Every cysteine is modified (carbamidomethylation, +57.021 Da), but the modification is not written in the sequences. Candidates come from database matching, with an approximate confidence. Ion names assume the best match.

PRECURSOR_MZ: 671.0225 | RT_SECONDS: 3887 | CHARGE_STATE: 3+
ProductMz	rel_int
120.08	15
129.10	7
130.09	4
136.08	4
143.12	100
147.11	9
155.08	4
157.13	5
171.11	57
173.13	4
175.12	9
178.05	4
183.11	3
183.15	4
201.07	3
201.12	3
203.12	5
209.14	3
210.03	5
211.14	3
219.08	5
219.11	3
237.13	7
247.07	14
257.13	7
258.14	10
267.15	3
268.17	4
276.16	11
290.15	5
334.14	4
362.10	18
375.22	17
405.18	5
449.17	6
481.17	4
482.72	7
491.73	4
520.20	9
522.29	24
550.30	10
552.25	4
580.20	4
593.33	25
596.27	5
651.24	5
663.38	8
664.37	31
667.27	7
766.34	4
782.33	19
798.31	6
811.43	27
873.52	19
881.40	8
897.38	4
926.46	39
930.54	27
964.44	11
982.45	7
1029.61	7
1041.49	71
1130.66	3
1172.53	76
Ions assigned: 120.08 -> imm(F), 175.12 -> y1, 209.14 -> a2, 237.13 -> b2, 258.14 -> int. TVG, 268.17 -> int. GPL, 290.15 -> y2, 482.72 -> b9-H2O^2, 491.73 -> b9^2, 550.30 -> y4, 596.27 -> b5, 663.38 -> y5, 664.37 -> y12-NH3^2, 782.33 -> b7, 873.52 -> y7, 881.40 -> b8, 930.54 -> y8, 964.44 -> b9-H2O, 982.45 -> b9, 1029.61 -> y9, 1130.66 -> y10
Proposed peptide: HVTEEADVTVGPLIFLDR - 0.99
PTMs: none
Calculated mass: 2010.0422 Da
Precursor mass error: +1.7 ppm
Matched intensity: 26%
Bonds covered: 11 of 17
Source protein: Zona pellucida sperm-binding protein 3 (ZP3, P21754)
Position in protein: 353-370
Taxon: Homo sapiens
Observed mass: 2010.046 Da
Looks chimeric with: AVMDDFAAFVEK, charge 2, m/z 671.82; its peaks: 147.11 -> y1, 171.11 -> b2, 276.16 -> y2, 375.22 -> y3, 522.29 -> y4, 593.33 -> y5, 811.43 -> y7, 926.46 -> y8, 1041.49 -> y9, 1172.53 -> y10

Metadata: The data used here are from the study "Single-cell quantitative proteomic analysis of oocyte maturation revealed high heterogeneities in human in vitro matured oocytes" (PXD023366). The specimen is from Homo sapiens. Experimental condition: material: oocyte (single cell); time: metaphase II; treatment: in vitro maturation. For digestion, trypsin was used. Instrument: Q Exactive HF (fragmentation by HCD).